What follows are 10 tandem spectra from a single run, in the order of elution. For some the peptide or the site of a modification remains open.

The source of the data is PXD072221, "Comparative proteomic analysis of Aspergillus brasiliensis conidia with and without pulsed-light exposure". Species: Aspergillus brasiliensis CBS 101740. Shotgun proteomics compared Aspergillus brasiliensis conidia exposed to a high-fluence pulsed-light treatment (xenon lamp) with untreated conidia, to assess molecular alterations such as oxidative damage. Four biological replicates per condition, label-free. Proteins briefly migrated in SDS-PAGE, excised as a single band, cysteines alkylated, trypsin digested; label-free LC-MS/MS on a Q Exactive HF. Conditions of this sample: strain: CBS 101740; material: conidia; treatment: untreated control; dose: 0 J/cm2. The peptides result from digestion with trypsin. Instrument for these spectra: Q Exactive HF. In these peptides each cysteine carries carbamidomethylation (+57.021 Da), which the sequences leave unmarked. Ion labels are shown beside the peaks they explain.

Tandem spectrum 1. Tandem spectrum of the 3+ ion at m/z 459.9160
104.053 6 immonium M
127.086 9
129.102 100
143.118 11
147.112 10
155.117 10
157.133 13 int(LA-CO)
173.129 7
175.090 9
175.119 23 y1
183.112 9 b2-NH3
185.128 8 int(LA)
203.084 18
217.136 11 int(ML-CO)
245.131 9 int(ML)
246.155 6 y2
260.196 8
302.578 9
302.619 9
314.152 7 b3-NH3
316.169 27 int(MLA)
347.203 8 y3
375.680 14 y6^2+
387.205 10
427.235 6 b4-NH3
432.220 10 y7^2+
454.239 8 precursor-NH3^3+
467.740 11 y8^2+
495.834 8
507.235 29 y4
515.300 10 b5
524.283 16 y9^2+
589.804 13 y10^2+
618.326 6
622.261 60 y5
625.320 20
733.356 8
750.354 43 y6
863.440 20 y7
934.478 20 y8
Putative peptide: K[Methyl]GMLAIKDCTAR
Confidence in the match: low, 40%
Could also be: none

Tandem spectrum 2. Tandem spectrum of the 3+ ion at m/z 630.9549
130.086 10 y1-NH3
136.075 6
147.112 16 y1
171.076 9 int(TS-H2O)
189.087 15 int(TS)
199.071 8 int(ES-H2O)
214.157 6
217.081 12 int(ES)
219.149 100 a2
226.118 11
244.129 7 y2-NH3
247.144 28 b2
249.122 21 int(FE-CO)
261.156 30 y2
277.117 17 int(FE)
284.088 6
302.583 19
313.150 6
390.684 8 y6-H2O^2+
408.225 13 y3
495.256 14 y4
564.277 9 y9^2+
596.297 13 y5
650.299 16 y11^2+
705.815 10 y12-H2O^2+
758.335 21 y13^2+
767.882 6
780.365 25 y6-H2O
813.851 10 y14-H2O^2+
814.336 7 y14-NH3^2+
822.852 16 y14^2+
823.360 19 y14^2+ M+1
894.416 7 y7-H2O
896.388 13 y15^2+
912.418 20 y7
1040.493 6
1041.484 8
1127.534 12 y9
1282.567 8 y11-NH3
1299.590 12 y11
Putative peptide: VFESEGDSKNW[Oxidation]TSFNK
Confidence in the match: moderate, 75%
Could also be: none

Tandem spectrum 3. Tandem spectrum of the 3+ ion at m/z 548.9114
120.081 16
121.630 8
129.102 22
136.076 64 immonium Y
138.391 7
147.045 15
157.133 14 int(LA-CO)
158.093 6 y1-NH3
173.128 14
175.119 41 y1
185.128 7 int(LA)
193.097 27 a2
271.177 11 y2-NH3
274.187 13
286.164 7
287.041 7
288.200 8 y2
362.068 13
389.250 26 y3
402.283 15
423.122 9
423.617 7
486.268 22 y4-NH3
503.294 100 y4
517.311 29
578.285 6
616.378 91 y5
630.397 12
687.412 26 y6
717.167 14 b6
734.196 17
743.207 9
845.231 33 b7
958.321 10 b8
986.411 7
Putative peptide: GYNDVDQLAINTIR + an iron(III) ion in place of three protons (+52.911 Da) (site open)
Confidence in the match: high, 90%
Could also be: none
Taxon: Aspergillus brasiliensis

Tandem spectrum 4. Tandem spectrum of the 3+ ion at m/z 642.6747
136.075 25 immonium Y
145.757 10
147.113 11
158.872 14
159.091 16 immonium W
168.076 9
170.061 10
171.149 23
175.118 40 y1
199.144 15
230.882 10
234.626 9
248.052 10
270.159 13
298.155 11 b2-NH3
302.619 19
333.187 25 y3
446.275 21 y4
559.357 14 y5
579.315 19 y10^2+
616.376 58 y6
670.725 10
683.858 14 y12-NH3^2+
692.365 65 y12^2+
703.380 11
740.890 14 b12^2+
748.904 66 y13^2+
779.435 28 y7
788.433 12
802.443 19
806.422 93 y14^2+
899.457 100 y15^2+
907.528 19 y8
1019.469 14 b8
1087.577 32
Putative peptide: KWDIPELDKYGIISAR and a sodium ion in place of a proton (+21.982 Da), position not fixed by the fragments
Confidence in the match: high, 90%
Could also be: none
Taxon: Aspergillus brasiliensis

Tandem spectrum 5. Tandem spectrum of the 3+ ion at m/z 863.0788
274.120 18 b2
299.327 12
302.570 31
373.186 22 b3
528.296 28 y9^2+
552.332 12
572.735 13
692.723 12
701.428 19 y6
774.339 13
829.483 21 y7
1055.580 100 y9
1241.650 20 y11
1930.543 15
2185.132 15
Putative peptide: SWVWNATADVSEGEPEQQTLAIR
Confidence in the match: high, 90%
Could also be: none
Calculated monoisotopic mass: 2586.2350 Da
Precursor mass error: -7.9 ppm
Bond coverage: 6 of 22
Taxon: Aspergillus brasiliensis

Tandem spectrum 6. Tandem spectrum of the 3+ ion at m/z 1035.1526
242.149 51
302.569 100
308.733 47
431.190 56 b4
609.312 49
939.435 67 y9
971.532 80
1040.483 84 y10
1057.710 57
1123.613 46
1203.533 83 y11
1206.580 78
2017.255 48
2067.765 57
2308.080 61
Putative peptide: SNTQIM[Oxidation]PGGQGLLQLDNDYTGDDFSASLK as its M+2 isotope
Confidence in the match: low, 45%
Could also be: SNTQIMP[Oxidation]GGQGLLQLDNDYTGDDFSASLK as its M+2 isotope (very low, 10%)

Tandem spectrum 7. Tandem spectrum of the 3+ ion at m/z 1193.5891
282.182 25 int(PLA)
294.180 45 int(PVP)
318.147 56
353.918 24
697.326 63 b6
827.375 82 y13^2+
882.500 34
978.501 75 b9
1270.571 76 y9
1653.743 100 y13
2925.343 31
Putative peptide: M[Oxidation]EHLGIPLAPLTFYQPVPGQTPEQYEQYWK as its M+2 isotope
Confidence in the match: low, 55%
Could also be: none

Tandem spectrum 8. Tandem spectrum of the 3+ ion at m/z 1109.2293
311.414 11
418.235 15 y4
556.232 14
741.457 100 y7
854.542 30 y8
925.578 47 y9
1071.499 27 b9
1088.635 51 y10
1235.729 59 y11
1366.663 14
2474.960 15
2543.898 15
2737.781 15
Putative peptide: LQELAHTYDPSGTVQSM[Oxidation]DVFYAIPLLSVGR as its M+2 isotope
Confidence in the match: low, 60%
Could also be: none

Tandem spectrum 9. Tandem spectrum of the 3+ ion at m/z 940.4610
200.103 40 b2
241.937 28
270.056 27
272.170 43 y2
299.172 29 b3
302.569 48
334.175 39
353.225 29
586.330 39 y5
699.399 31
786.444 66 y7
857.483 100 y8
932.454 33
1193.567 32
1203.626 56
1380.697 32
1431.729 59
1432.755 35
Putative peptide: AQVSVDM[Oxidation]FLFSSQYQDVASLSNLPR as its M+1 isotope
Confidence in the match: moderate, 80%
Could also be: none

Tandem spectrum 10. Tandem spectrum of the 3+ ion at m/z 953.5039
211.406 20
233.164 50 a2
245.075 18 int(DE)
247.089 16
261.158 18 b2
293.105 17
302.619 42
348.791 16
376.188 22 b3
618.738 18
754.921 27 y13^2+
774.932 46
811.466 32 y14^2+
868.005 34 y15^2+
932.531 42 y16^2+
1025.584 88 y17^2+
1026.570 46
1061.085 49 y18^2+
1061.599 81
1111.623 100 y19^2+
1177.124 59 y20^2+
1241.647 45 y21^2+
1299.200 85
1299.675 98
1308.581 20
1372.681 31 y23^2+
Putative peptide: IFDEMTAWELLNLRPDTVLSIPQR as its M+1 isotope
Confidence in the match: high, 90%
Could also be: none
Calculated monoisotopic mass: 2856.4844 Da
Bond coverage: 11 of 23
Taxon: Aspergillus brasiliensis